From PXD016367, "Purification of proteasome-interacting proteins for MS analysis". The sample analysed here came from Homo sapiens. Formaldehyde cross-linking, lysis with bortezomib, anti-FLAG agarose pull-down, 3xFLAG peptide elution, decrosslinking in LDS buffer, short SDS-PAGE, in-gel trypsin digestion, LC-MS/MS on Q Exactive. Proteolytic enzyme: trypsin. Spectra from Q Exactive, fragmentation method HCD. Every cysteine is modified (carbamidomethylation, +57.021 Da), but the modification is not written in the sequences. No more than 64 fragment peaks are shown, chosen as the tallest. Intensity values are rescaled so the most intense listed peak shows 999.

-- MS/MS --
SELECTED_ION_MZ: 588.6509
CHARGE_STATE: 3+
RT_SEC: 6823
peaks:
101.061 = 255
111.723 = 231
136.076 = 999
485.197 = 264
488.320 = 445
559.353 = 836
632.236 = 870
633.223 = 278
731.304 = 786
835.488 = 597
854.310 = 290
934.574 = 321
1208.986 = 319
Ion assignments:
136.076: immonium Y
632.236: b5
559.353: y5
731.304: b6
488.320: y4
934.574: y8
485.197: b4
Candidates:
#1 [+26.0157]-TNDQM[+15.9949]VVVYLASLIR - strong
Modified residues: an acetaldehyde adduct on the N-terminus and oxidation on M5
Calculated monoisotopic mass: 1762.9288 Da
Precursor mass error: +1.2 ppm
Backbone bonds with an ion: 6 of 14